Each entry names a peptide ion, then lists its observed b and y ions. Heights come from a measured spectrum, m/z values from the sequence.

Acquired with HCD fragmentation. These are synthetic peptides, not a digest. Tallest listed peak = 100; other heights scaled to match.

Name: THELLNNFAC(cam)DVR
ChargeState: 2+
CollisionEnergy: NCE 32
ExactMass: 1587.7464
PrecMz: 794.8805
Mz: [175.119, 239.114, 274.187, 368.156, 481.241, 549.245, 594.325, 620.282, 744.357, 767.350, 881.393, 995.436, 1108.520, 1221.604, 1315.574, 1350.647]
RelativeIntensity: [14, 100, 68, 85, 37, 9, 13, 11, 16, 18, 24, 64, 59, 51, 3, 63]
annotation: ["y1", "b2", "y2", "b3", "b4", "y4", "b5", "y5", "y12 2+", "y6", "y7", "y8", "y9", "y10", "b11", "y11"]

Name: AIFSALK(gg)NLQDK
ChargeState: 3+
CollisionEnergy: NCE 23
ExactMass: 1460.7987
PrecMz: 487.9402
Mz: [147.113, 185.128, 262.140, 332.197, 390.198, 419.229, 430.235, 486.777, 503.282, 522.296, 565.812, 617.325, 639.346, 695.888, 859.463, 972.547, 1043.584]
RelativeIntensity: [1, 21, 4, 2, 3, 2, 3, 5, 2, 9, 15, 7, 100, 2, 3, 1, 1]
annotation: ["y1", "b2", "y2", "b3", "y3", "b4", "y6 2+", "y7 2+", "y4", "y8 2+", "y9 2+", "y5", "y10 2+", "y11 2+", "y6", "y7", "y8"]

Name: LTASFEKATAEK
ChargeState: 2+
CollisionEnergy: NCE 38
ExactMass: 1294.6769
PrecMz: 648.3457
Mz: [147.113, 215.139, 276.155, 286.176, 347.193, 448.240, 462.245, 475.253, 505.761, 519.277, 520.277, 541.280, 591.804, 647.372, 776.415, 777.414, 848.451, 923.483, 949.499, 1010.515, 1081.552, 1182.600]
RelativeIntensity: [87, 84, 26, 7, 30, 54, 33, 7, 69, 100, 13, 44, 44, 82, 72, 23, 11, 66, 7, 92, 75, 28]
annotation: ["y1", "b2", "y2", "b3", "y3", "y4", "y8 2+", "b9 2+", "y9 2+", "y5", "b5", "y10 2+", "y11 2+", "y6", "y7", "b7", "b8", "y8", "b9", "y9", "y10", "y11"]

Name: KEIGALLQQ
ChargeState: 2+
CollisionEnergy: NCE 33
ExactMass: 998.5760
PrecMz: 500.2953
Mz: [147.076, 258.145, 275.135, 371.229, 388.219, 427.261, 428.250, 499.287, 501.303, 612.372, 725.456, 853.514]
RelativeIntensity: [90, 13, 17, 21, 4, 3, 4, 36, 3, 100, 46, 15]
annotation: ["y1", "b2", "y2", "b3", "y3", "b8 2+", "b4", "b5", "y4", "b6", "b7", "b8"]

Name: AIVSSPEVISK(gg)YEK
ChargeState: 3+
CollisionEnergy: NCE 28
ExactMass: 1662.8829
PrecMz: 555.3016
Mz: [147.113, 185.128, 276.155, 284.197, 341.182, 384.698, 441.240, 555.314, 603.822, 647.338, 681.357, 684.356, 690.854, 740.388, 768.389, 783.425, 881.473, 980.541, 1109.584, 1206.636, 1293.668, 1380.701]
RelativeIntensity: [4, 34, 3, 5, 1, 2, 3, 9, 100, 32, 7, 5, 14, 23, 39, 2, 34, 19, 8, 17, 4, 2]
annotation: ["y1", "b2", "y2", "b3", "y4 2+", "y5 2+", "y6 2+", "b6", "y9 2+", "y10 2+", "y4", "b7", "y11 2+", "y12 2+", "y5", "b8", "y6", "y7", "y8", "y9", "y10", "y11"]

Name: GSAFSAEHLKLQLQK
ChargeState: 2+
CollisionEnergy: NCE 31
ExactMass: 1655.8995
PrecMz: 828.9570
Mz: [147.113, 216.098, 275.171, 363.166, 388.255, 516.314, 629.398, 635.333, 647.878, 650.278, 691.875, 721.412, 755.904, 756.930, 757.493, 787.337, 800.446, 870.577, 900.421, 1007.636, 1028.516, 1136.679, 1141.600, 1207.716, 1269.659, 1294.748, 1382.743]
RelativeIntensity: [36, 31, 52, 14, 86, 43, 55, 33, 74, 10, 10, 88, 60, 36, 86, 67, 14, 69, 79, 100, 50, 45, 48, 40, 67, 60, 55]
annotation: ["y1", "b3", "y2", "b4", "y3", "y4", "y5", "b12 2+", "y11 2+", "b7", "b13 2+", "y12 2+", "b14 2+", "y13 2+", "y6", "b8", "y14 2+", "y7", "b9", "y8", "b10", "y9", "b11", "y10", "b12", "y11", "b13"]

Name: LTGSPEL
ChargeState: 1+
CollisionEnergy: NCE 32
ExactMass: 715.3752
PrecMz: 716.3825
Mz: [215.139, 261.145, 358.197, 359.193, 445.229, 456.245, 502.251, 585.288, 603.298]
RelativeIntensity: [9, 6, 100, 5, 7, 2, 2, 6, 4]
annotation: ["b2", "y2", "y3", "b4", "y4", "b5", "y5", "b6", "y6"]

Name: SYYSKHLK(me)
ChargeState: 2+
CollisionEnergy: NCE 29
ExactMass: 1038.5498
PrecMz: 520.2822
Mz: [161.128, 251.103, 274.213, 313.703, 395.235, 411.271, 414.166, 476.766, 539.366, 626.398, 789.462, 879.436]
RelativeIntensity: [15, 31, 4, 3, 60, 19, 4, 25, 13, 59, 100, 8]
annotation: ["y1", "b2", "y2", "y5 2+", "y6 2+", "y3", "b3", "y7 2+", "y4", "y5", "y6", "b7"]

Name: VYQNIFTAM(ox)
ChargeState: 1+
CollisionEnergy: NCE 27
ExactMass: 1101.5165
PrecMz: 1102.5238
Mz: [166.053, 237.090, 263.139, 338.138, 391.198, 485.206, 505.241, 598.291, 618.325, 712.333, 765.393, 840.392, 866.441, 937.478]
RelativeIntensity: [24, 34, 11, 24, 37, 67, 89, 17, 100, 9, 37, 5, 22, 19]
annotation: ["y1", "y2", "b2", "y3", "b3", "y4", "b4", "y5", "b5", "y6", "b6", "y7", "b7", "b8"]

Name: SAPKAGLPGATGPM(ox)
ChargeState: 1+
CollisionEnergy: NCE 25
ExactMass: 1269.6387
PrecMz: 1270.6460
Mz: [263.106, 320.127, 421.175, 455.261, 512.283, 625.367, 646.286, 722.420, 759.371, 779.441, 816.392, 850.478, 887.429, 951.526, 1008.547, 1105.600, 1112.577]
RelativeIntensity: [3, 2, 3, 2, 1, 12, 100, 2, 4, 3, 9, 17, 7, 18, 11, 2, 26]
annotation: ["y2", "y3", "y4", "b5", "b6", "b7", "y7", "b8", "y8", "b9", "y9", "b10", "y10", "b11", "b12", "b13", "y12"]

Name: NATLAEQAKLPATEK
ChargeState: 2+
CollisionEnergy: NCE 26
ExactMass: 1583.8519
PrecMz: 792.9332
Mz: [147.113, 186.087, 276.155, 287.135, 377.203, 400.219, 448.240, 471.256, 545.293, 557.809, 593.327, 600.299, 649.869, 655.359, 658.377, 700.393, 728.357, 735.912, 786.472, 799.394, 857.509, 927.489, 985.568, 1040.573, 1114.610, 1185.647, 1208.663, 1298.731, 1309.711, 1399.779, 1438.754]
RelativeIntensity: [12, 18, 10, 18, 16, 9, 4, 18, 100, 6, 11, 7, 22, 1, 34, 50, 8, 9, 29, 19, 32, 9, 29, 56, 34, 44, 9, 16, 6, 4, 7]
annotation: ["y1", "b2", "y2", "b3", "y3", "b4", "y4", "b5", "y5", "y10 2+", "y11 2+", "b6", "y12 2+", "b13 2+", "y6", "y13 2+", "b7", "y14 2+", "y7", "b8", "y8", "b9", "y9", "b10", "y10", "y11", "b12", "y12", "b13", "y13", "b14"]